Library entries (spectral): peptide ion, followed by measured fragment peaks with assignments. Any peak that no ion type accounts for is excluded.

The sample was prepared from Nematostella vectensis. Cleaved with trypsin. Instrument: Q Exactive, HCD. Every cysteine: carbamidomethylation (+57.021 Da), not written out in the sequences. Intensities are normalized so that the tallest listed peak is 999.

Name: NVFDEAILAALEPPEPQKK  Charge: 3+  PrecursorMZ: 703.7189
147.113 34 y_1
185.130 40 int(AI)
186.125 999 a_2
201.088 40 int(EA)
214.119 278 b_2
215.140 28 int(LE-CO)
226.119 31 int(PQ)
243.134 29 int(LE)
245.077 28 int(DE)
256.166 27 int(LAA)
263.104 45 int(FD)
314.173 33 int(EAI)
316.115 84 int(DEA)
324.156 28 int(EPP)
361.187 44 b_3
369.251 29 int(AILA)
392.147 46 int(FDE)
412.239 113 y_7²⁺
429.199 68 int(DEAI)
463.183 119 int(FDEA)
483.259 73 int(EPQK)
500.322 145 y_4
660.881 26 y_12²⁺
677.367 42 int(PPEPQK)
726.419 45 y_6
805.457 28 y_7-H2O
823.470 590 y_7
874.976 29 y_16²⁺
934.506 45 y_8-H2O
948.516 93 y_17²⁺
952.516 102 y_8
1065.599 93 y_9
1136.637 132 y_10
1207.673 148 y_11
1320.758 107 y_12
Conf.: 0.99

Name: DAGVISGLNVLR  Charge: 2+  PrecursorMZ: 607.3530
86.097 479 imm(L/I)
129.103 248 int(GV-CO)
157.098 38 int(GV)
159.077 166 a_2
173.129 49 int(IS-CO)
175.120 96 y_1
187.072 282 b_2
200.140 43 int(LN-CO)
201.124 65 int(IS)
216.099 73 a_3
228.135 74 int(LN)
244.094 949 b_3
288.203 40 y_2
315.167 430 a_4
343.162 454 b_4
456.246 35 b_5
501.317 62 y_4
614.394 39 y_5
671.423 299 y_6
758.454 804 y_7
871.539 999 y_8
1027.630 67 y_10
Conf.: 0.99

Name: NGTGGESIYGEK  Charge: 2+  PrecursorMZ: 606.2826
84.045 244 imm(E-H2O)
84.082 488 imm(K-NH3)
86.097 999 imm(L/I)
87.056 141 a_1
102.056 227 imm(E)
129.103 740 y_1-H2O
130.087 107 y_1-NH3
136.076 592 imm(Y)
144.077 108 a_2
147.114 199 y_1
172.072 214 b_2
255.109 95 b_3-H2O
256.094 48 b_3-NH3
273.120 47 b_3
333.178 217 y_3
496.242 259 y_4
696.362 214 y_6
825.387 96 y_7
882.426 163 y_8
1040.482 100 y_10
Conf.: 0.99

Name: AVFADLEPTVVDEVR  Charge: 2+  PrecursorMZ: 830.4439
120.081 562 imm(F)
143.118 119 a_2
171.113 148 b_2
173.130 41 int(TV-CO)
175.120 58 y_1
191.119 19 int(FA-CO)
201.124 90 int(TV)
215.140 40 int(LE-CO)
219.114 46 int(FA)
227.103 36 int(EP)
229.120 57 int(DL)
243.134 61 int(LE)
274.188 67 y_2
300.157 51 int(ADL)
314.174 20 int(VVD)
318.182 192 b_3
334.141 252 int(FAD)
358.164 48 int(DLE)
389.220 35 b_4
403.232 53 y_3
429.200 34 int(ADLE)
447.228 20 int(FADL)
504.248 70 b_5
518.260 90 y_4
617.331 140 b_6
746.375 20 b_7
914.497 999 y_8
1025.532 35 b_10-H2O
1043.539 262 b_10
1156.629 155 y_10
1271.653 177 y_11
1342.685 117 y_12
1489.760 38 y_13
Conf.: 0.90

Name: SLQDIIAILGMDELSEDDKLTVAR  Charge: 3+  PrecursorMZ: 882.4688
185.130 150 int(IA)
201.124 618 b_2
215.140 251 int(LT)
216.098 87 int(QD-CO)
225.123 91 int(EL-H2O)
229.119 136 int(DI)
242.151 290 int(LQ)
243.135 115 int(EL)
244.093 791 int(QD)
246.158 145 y_2
298.214 127 int(IIA)
311.170 98 b_3-H2O
329.183 374 b_3
342.203 100 int(DII)
357.179 382 int(LQD)
385.247 111 int(LTVA)
413.241 172 int(DIIA)
417.182 82 int(LGMD)
426.200 85 b_4-H2O
444.210 999 b_4
446.273 169 y_4
529.300 324 a_5
539.287 257 b_5-H2O
557.298 380 b_5
670.378 111 b_6
687.453 114 y_6
688.354 116 y_12²⁺
741.420 128 b_7
811.395 155 y_14²⁺
839.906 564 y_15²⁺
840.401 687 y_15²⁺ iso1
896.447 490 y_16²⁺
917.510 158 y_8
952.992 308 y_17²⁺
988.508 447 y_18²⁺
1045.057 530 y_19²⁺
1133.576 573 y_10
1159.108 105 y_21²⁺
1246.676 161 y_11
1490.754 152 y_13
1678.801 404 y_15
Conf.: 0.99